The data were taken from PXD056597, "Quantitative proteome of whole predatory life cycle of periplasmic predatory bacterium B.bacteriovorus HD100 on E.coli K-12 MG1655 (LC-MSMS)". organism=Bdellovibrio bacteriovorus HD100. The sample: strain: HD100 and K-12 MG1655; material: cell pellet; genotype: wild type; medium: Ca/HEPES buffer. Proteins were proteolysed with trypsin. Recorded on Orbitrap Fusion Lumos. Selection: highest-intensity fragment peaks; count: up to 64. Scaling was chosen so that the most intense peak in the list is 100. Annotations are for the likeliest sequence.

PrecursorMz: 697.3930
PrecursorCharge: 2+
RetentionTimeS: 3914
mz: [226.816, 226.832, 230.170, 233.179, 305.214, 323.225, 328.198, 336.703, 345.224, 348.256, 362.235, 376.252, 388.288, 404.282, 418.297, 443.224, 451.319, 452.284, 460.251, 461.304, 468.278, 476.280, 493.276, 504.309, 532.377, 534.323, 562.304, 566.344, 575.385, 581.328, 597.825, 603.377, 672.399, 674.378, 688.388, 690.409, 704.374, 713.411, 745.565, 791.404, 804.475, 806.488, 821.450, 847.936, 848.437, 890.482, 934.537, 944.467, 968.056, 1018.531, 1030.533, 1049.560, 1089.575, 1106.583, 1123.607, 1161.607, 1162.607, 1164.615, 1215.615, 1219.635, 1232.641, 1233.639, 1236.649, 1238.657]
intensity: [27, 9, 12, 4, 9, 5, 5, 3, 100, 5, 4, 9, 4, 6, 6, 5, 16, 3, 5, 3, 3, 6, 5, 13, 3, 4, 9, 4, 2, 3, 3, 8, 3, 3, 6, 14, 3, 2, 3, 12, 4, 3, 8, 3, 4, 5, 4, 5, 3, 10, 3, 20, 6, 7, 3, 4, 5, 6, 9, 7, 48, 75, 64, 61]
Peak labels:
| m/z | ion |
|---|---|
| 345.224 | y3 |
| 460.251 | y4 |
| 704.374 | y6 |
| 791.404 | y7 |
| 890.482 | y8 |
| 1018.531 | y9 |
| 376.252 | b1 |
| 504.309 | b2 |
| 603.377 | b3 |
| 690.409 | b4 |
| 821.450 | b5 |
| 934.537 | b6 |
| 1049.560 | b7 |
| 1106.583 | b8 |
| 328.198 | y3-NH3 |
| 443.224 | y4-NH3 |
| 672.399 | b4-H2O |
| 348.256 | a1 |
| 575.385 | a3 |
| 688.388 | precursor-H2O++ |
| 305.214 | whole tag |
Suggested sequence: (tmtpro)-AQVSMLDGIR (firm)
Mods: a TMTpro tag on the N-terminus; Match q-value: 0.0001; Protein match: Ribosome-recycling factor (frr, P61302); Residues: 33-42; Protein's organism: Bdellovibrio bacteriovorus; Residues whose order the peaks leave open: I9-R10